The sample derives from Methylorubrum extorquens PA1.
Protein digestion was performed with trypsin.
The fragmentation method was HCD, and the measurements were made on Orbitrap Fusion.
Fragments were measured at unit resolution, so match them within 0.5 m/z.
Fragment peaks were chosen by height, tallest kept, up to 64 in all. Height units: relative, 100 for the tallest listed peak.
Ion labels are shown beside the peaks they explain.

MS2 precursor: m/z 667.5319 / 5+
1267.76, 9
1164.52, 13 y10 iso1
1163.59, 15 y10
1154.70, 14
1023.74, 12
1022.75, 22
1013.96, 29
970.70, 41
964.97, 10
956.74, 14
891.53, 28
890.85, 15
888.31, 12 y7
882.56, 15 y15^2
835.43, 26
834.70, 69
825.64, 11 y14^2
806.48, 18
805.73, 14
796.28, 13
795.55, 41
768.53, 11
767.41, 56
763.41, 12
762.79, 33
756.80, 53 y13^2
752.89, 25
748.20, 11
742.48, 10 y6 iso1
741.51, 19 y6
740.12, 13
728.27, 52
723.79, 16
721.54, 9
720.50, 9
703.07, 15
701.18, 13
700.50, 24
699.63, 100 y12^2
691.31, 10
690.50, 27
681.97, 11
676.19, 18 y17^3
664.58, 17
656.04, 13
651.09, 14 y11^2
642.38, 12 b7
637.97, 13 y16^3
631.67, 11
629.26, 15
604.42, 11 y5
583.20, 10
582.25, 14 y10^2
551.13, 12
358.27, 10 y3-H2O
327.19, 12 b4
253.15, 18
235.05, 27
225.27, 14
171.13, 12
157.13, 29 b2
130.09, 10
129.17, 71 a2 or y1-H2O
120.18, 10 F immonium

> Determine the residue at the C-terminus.
That is lysine (K).

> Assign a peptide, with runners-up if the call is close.
GVLGVTDRPNVSIDFNHDPHSSTFHLDQTK
Conf.: 99%
Also possible: none found